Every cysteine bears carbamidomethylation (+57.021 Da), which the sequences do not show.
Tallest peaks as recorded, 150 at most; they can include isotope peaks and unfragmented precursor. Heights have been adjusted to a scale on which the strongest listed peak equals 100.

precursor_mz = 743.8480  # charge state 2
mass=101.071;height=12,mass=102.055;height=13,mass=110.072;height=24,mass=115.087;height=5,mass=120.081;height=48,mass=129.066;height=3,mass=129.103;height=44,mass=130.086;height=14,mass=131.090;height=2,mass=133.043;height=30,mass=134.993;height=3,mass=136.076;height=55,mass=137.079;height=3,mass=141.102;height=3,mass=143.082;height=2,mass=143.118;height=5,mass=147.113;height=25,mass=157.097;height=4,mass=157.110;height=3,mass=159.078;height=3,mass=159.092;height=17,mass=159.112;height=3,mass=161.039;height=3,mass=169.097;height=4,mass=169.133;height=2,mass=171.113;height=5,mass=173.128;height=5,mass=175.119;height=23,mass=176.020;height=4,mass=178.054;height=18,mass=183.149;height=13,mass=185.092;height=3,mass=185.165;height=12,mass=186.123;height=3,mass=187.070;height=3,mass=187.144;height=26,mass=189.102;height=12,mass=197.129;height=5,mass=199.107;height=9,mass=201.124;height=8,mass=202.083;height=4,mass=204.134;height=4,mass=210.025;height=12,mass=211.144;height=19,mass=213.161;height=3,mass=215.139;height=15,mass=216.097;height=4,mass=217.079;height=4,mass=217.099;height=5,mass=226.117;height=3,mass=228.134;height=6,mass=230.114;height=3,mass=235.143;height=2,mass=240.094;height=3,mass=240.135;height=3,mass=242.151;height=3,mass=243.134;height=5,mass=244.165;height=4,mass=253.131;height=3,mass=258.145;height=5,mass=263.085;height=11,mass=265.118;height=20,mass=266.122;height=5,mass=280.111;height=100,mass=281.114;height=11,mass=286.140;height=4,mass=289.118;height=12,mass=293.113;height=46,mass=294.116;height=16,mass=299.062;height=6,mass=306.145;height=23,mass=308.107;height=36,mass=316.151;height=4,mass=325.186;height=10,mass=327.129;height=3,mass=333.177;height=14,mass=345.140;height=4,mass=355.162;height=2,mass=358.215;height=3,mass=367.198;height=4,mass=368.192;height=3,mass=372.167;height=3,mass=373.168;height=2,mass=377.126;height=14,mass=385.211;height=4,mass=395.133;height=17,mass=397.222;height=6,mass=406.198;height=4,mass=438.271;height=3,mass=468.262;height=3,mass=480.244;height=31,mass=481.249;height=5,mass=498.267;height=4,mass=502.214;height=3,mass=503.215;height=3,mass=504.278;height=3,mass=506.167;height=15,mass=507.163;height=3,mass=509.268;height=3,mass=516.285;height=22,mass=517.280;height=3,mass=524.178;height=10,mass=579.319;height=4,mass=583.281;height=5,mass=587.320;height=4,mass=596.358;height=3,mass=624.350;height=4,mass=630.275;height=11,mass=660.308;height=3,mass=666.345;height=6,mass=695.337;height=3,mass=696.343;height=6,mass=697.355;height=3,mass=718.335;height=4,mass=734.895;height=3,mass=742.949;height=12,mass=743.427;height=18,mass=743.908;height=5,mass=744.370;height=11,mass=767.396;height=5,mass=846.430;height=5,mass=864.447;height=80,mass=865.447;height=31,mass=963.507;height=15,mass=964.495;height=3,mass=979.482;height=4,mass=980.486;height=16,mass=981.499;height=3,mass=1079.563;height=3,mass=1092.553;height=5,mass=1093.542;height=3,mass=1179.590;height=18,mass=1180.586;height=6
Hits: {"CFSEVPTSVFGEK": "99%"}
Error: +0.3 ppm
Bond coverage: 10 of 12
Stretches of unproven order: C1-F2, G11-E12
Marked peaks: 102.055 (E immonium); 120.081 (F immonium); 129.103 (y_1-18); 130.086 (y_1-17); 131.090 (y_1-17 13C); 133.043 (a_1); 147.113 (y_1); 159.078 (int. GE-28); 169.133 (int. VP-28); 171.113 (int. PT-28); 187.070 (int. GE); 197.129 (int. VP); 199.107 (int. PT); 258.145 (y_2-18); 280.111 (a_2); 281.114 (a_2 13C); 286.140 (int. PTS); 308.107 (b_2); 316.151 (y_3-17); 333.177 (y_3); 377.126 (b_3-18); 385.211 (int. VPTS); 480.244 (y_4); 481.249 (y_4 13C); 506.167 (b_4-18); 524.178 (b_4); 579.319 (y_5); 666.345 (y_6); 767.396 (y_7); 846.430 (y_8-18); 864.447 (y_8); 865.447 (y_8 13C); 963.507 (y_9); 1092.553 (y_10); 1179.590 (y_11); 1180.586 (y_11 13C)
Probably mixed in: YEIVGNLGEGTFGK (2+, m/z 742.38): 204.134 (y_2); 293.113 (b_2); 406.198 (b_3); 509.268 (y_5); 695.337 (y_7); 979.482 (y_10)

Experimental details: Sample from Homo sapiens. Sample conditions: material: colon tissue; method: LC-MS/MS, Q Exactive HF. Which fragmentation method? HCD.